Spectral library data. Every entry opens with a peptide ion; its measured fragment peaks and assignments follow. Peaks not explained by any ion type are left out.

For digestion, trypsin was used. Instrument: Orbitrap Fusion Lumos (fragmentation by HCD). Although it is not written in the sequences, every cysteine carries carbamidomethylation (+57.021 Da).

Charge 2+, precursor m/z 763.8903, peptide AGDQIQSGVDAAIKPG
129.065|6 [b2]
173.091|95 [y2]
226.081|8 [b3-H2O]
242.149|15 [internal-QI]
242.185|19 [internal-IK]
244.091|71 [b3]
258.107|15 [internal-DAA]
301.112|23 [internal-GDQ]
301.185|100 [y3]
344.156|13 [a4]
354.138|14 [b4-H2O]
355.123|8 [b4-NH3]
357.174|15 [internal-DQI]
371.192|14 [internal-DAAI]
372.149|93 [b4]
414.195|18 [internal-GDQI]
457.238|44 [a5]
467.223|22 [b5-H2O]
468.206|22 [b5-NH3]
485.233|44 [b5]
485.306|18 [y5]
556.343|14 [y6]
613.291|11 [b6]
671.370|12 [y7]
827.454|32 [y9]
914.487|73 [y10]
1024.537|11 [y11-H2O]
1025.520|47 [y11-NH3]
1042.544|77 [y11]
1095.503|14 [b12-H2O]
1113.510|21 [b12]
1155.630|34 [y12]
Match probability: 0.99